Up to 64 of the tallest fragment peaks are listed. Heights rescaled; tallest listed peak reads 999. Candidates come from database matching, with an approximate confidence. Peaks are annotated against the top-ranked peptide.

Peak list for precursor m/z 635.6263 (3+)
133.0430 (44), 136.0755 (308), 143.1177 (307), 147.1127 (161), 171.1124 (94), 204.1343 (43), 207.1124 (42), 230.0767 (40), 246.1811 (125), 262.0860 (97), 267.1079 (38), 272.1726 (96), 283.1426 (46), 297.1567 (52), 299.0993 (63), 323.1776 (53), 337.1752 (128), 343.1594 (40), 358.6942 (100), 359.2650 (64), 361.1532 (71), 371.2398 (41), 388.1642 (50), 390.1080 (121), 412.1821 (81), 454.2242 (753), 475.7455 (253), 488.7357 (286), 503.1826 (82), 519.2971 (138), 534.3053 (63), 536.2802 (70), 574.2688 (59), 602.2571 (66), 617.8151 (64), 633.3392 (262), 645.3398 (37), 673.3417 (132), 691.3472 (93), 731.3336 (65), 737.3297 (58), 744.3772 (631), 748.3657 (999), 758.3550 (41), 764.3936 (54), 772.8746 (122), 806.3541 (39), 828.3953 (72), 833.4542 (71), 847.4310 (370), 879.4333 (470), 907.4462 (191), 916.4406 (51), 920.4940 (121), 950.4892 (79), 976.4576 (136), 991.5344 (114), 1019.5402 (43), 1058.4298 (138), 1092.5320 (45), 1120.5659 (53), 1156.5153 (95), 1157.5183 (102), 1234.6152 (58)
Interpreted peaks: 147.1127 [y(1)], 246.1811 [y(2)], 359.2650 [y(3)], 519.2971 [y(4)], 633.3392 [y(5)], 748.3657 [y(6)], 847.4310 [y(7)], 171.1124 [b(2)], 536.2802 [b(5)], 673.3417 [b(6)], 337.1752 [b(6)^2], 744.3772 [b(7)], 907.4462 [b(8)], 454.2242 [b(8)^2], 1058.4298 [b(9)], 731.3336 [y(6)-NH3], 143.1177 [a(2)], 230.0767 [DN internal], 267.1079 [EH internal], 388.1642 [NC[+57.0215]L internal], 390.1080 [DNC[+57.0215] internal], 133.0430 [immonium C(cam)], 136.0755 [immonium Y]
Ranking:
  GIEHVHAYC[+47.9847]VDNC[+57.0215]LVK: highly likely
Cleavages seen: 12 of 15
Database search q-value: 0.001
Source protein: UDP-N-acetylglucosamine diphosphorylase (SMACR_12608, A0A8S9A7S6)
Protein positions: 252-267
Organism: Sordaria macrospora
Observed mass: 1903.857 Da
Stretches of unproven order: G1-I2, E3-V5

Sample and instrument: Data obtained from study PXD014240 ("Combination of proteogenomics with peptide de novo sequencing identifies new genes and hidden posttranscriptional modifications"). Sample from Sordaria macrospora. The proteins were cleaved with trypsin.